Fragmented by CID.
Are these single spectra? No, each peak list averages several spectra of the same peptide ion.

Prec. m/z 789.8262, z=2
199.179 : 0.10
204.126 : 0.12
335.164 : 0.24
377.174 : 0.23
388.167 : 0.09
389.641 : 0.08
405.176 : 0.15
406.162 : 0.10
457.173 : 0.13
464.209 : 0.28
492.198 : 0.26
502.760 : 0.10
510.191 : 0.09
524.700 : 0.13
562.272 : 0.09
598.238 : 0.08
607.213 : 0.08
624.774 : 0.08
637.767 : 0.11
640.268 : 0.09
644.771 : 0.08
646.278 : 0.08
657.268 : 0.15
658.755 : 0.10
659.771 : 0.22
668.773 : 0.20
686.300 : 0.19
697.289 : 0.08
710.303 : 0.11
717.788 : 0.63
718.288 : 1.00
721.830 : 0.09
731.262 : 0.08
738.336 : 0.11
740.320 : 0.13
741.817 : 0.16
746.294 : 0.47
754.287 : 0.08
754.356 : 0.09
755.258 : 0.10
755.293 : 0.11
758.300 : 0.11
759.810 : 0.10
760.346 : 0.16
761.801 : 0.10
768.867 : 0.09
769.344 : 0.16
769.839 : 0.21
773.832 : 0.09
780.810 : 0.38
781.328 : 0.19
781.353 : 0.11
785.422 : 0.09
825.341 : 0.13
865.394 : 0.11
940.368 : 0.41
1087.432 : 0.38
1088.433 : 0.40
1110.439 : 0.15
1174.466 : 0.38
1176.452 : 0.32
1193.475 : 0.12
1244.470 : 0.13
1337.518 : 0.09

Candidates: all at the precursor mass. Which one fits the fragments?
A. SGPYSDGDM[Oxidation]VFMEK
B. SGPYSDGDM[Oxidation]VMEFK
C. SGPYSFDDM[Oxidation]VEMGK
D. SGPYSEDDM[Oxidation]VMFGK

C, peptide SGPYSFDDM[Oxidation]VEMGK.

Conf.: confident
Peak assignments: 204.126 y2 | 335.164 y3 | 464.209 y4 | 710.303 y6 | 825.341 y7 | 940.368 y8 | 1087.432 y9 | 1174.466 y10 | 1337.518 y11 | 717.788 y12++ | 746.294 y13++ | 405.176 b4 | 492.198 b5 | 754.287 b7 | 1244.470 b11 | 377.174 a4 | 780.810 precursor-H2O++ | 781.328 precursor-NH3++ | 718.288 y12++ isotope | 1088.433 y9 isotope